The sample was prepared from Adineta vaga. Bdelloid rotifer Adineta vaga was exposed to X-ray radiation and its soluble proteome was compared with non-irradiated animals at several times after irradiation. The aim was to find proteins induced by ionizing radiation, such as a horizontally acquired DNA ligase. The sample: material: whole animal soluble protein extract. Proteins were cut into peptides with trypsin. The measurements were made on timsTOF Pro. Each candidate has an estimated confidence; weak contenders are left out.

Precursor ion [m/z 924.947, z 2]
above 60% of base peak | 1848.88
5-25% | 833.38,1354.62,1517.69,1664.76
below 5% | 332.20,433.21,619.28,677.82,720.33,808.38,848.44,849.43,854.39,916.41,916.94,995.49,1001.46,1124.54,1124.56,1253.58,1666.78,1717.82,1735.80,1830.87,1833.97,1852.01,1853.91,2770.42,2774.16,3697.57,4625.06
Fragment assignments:
- b3, 332.20
- y3, 433.21
- y4, 619.28
- y10^2, 677.82
- y5, 720.33
- y6, 848.44
- b7, 854.39
- y7, 995.49
- b8, 1001.46
- y8, 1124.54
- y9, 1253.58
- y10, 1354.62
- y11, 1517.69
- y12, 1664.76
- y13, 1735.80
- precursor, 1848.88
Best hit: LAFYTEEFKTWEER
Est. probability: 0.99
Formula: C87H121N19O26; Calculated monoisotopic mass: 1847.8730 Da; Explained intensity: 78%; Cleavages seen: 11 of 13; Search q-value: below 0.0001; Precursor neutral mass: 1847.879 Da; Order not fixed by the main ion series: E12-R14